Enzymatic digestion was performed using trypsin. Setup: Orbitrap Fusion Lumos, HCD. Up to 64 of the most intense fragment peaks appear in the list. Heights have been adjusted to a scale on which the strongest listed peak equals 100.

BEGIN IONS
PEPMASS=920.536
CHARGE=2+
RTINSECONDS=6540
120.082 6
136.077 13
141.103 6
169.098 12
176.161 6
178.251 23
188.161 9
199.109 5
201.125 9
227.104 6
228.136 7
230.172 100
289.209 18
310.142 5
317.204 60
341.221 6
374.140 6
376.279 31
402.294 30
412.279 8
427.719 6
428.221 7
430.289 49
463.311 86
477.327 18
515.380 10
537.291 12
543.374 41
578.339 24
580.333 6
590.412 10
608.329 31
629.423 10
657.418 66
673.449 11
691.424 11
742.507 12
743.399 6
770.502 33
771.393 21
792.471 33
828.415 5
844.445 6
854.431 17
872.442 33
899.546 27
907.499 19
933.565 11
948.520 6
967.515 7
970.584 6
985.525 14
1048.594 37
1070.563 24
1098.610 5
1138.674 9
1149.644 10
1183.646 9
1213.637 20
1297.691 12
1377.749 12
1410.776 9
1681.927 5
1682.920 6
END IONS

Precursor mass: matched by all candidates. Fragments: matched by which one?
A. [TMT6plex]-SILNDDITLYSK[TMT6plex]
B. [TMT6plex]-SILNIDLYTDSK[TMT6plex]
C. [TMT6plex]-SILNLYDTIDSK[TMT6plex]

Option C, [TMT6plex]-SILNLYDTIDSK[TMT6plex]. The matched b and y ions number 10 for A, 13 for B and 19 for C.

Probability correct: 99%
Ions assigned: y1 at 376.279 | y2 at 463.311 | y3 at 578.339 | y4 at 691.424 | y5 at 792.471 | y6 at 907.499 | y7 at 1070.563 | y8 at 1183.646 | y9 at 1297.691 | y10 at 1410.776 | b1 at 317.204 | b2 at 430.289 | b3 at 543.374 | b4 at 657.418 | b5 at 770.502 | b6 at 933.565 | b7 at 1048.594 | b8 at 1149.644 | b10 at 1377.749 | b2-H2O at 412.279 | a1 at 289.209 | a2 at 402.294 | a3 at 515.380 | a4 at 629.423 | a5 at 742.507 | int(LN) at 228.136 | int(ILN) at 341.221 | Y immonium at 136.077 | cleaved tag at 230.172